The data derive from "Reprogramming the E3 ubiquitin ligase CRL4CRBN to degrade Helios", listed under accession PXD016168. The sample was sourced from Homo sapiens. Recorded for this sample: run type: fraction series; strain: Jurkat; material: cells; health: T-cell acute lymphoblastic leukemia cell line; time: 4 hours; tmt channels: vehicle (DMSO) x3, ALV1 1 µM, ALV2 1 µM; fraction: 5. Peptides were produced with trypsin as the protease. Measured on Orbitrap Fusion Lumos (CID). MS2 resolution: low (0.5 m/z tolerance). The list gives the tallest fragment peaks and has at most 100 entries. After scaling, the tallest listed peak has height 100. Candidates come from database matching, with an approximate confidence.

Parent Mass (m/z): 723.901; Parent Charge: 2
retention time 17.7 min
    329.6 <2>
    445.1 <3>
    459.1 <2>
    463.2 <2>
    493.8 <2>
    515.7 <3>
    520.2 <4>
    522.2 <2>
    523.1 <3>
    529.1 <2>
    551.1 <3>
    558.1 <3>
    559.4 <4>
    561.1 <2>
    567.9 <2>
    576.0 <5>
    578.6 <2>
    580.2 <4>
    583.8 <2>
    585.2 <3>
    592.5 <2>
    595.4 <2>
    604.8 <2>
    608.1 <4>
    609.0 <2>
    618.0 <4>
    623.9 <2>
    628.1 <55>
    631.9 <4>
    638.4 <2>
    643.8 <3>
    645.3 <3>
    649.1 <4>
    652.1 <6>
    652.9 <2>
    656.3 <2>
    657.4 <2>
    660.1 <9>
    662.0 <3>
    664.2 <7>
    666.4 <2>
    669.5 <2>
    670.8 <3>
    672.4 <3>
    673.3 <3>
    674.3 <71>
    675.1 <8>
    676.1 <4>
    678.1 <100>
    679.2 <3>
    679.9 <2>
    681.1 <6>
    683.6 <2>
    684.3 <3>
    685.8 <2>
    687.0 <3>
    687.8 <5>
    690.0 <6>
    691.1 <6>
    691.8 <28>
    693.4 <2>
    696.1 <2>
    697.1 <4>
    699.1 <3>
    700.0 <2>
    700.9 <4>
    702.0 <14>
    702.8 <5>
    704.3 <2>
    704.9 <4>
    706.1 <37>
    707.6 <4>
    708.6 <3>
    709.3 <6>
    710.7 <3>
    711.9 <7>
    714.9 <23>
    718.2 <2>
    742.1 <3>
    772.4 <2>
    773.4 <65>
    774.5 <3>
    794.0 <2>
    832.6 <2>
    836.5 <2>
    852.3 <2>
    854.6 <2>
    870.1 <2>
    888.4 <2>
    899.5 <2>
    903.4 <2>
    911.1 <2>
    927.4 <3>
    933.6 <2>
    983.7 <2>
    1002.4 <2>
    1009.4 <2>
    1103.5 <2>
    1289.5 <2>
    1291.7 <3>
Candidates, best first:
  (tmt)-NTNDPGVGSK(tmt), 99%
Elemental formula: C55[13C]8H105N15[15N]2O21
Theoretical neutral mass: 1445.7880 Da
Share of listed intensity explained: 27%
From protein: Transcriptional regulator Kaiso (ZBTB33, Q86T24)
Location: 398-407
Taxon: Homo sapiens
Precursor neutral mass: 1445.787 Da
Order not fixed by the main ion series: T2-N3, P5-V7, S9-K10
Peak labels: 674.3 is b4, 773.4 is y6, 714.9 is p-18^2, 520.2 is y3, 559.4 is b3, 774.5 is y6+i, 927.4 is b7, 1103.5 is y9, 888.4 is y7, 899.5 is a7, 463.2 is y2